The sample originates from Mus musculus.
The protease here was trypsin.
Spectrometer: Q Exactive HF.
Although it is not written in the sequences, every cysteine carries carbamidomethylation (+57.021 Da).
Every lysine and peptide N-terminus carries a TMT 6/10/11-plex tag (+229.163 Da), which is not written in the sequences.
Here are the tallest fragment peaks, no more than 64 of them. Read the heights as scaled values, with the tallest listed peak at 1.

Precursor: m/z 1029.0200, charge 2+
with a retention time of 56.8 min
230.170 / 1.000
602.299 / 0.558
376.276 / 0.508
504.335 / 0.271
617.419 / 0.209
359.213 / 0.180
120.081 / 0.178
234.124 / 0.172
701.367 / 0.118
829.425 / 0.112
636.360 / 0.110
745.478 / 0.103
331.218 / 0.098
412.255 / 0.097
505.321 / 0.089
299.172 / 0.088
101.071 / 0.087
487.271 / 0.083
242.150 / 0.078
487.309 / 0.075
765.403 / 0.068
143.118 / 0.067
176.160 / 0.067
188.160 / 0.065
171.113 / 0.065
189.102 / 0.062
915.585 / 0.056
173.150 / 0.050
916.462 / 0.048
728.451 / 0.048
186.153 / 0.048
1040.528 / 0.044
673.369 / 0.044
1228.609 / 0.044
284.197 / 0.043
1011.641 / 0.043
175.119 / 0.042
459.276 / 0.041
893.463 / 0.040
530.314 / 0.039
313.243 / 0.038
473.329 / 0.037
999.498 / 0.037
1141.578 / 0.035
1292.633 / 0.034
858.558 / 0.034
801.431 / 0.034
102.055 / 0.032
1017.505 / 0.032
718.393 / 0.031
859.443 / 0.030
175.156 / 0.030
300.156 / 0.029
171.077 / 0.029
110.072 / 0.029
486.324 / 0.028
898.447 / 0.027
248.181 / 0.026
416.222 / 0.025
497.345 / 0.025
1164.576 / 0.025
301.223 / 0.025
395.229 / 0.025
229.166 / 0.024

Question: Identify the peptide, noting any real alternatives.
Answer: {"EQDVQSTFQEMEK": "99%"}

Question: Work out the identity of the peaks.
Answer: imm(Q) (101.071) | imm(E) (102.055) | imm(F) (120.081) | whole tag (230.170) | a1 (331.218) | b1 (359.213) | y1 (376.276) | a2 (459.276) | b2 (487.271) | y2-H2O (487.309) | y2 (505.321) | b3 (602.299) | y3 (636.360) | a4 (673.369) | b4 (701.367) | y4 (765.403) | a5 (801.431) | b5 (829.425) | y5 (893.463) | b6-H2O (898.447) | b6 (916.462) | b7-H2O (999.498) | b7 (1017.505) | y6 (1040.528) | y7 (1141.578) | b8 (1164.576) | y8 (1228.609) | b9 (1292.633)

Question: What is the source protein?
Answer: 3-oxoacyl-[acyl-carrier-protein] reductase (Cbr4, Q91VT4), residues 60 to 72.

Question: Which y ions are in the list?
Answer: y1, y2, y3, y4, y5, y6, y7 and y8.